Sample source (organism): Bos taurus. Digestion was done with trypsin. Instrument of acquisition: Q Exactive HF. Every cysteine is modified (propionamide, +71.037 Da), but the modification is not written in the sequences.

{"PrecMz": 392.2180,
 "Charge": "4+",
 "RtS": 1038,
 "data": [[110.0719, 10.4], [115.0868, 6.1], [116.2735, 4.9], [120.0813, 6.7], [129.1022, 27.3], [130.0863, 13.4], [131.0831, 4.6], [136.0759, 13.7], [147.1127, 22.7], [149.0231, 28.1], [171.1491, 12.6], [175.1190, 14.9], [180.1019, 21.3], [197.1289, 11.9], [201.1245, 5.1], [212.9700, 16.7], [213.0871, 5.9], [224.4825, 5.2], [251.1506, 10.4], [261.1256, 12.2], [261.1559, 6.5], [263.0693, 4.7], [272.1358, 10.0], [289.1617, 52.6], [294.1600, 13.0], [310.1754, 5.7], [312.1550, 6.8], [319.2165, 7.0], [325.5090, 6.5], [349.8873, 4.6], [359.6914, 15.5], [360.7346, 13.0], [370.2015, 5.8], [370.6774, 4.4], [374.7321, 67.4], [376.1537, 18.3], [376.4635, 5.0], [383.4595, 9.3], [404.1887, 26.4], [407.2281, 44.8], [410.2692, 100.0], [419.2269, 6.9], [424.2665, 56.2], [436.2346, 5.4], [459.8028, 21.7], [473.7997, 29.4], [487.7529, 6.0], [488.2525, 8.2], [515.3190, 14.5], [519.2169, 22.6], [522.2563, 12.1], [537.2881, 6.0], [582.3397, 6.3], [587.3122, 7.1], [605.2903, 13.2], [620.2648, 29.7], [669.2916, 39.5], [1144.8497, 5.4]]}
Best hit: RPLRPQVVTDDNR - 99%
Molecular formula: C65H112N24O21 | Explained intensity: 35% | Bond coverage: 8 of 12 | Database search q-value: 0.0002 | Source protein: Adipocyte plasma membrane-associated protein (APMAP, Q3T0E5) | Residues: 11-23 | Stretches of unproven order: R1-R4, P5-Q6
Peak annotations:
374.7321,b6++
424.2665,b7++
289.1617,y2+
620.2648,y5+
473.7997,b8++
404.1887,y3+
519.2169,y4+
175.1190,y1+
515.3190,b9-H2O++
522.2563,y9++
272.1358,y2-NH3+
349.8873,b9+++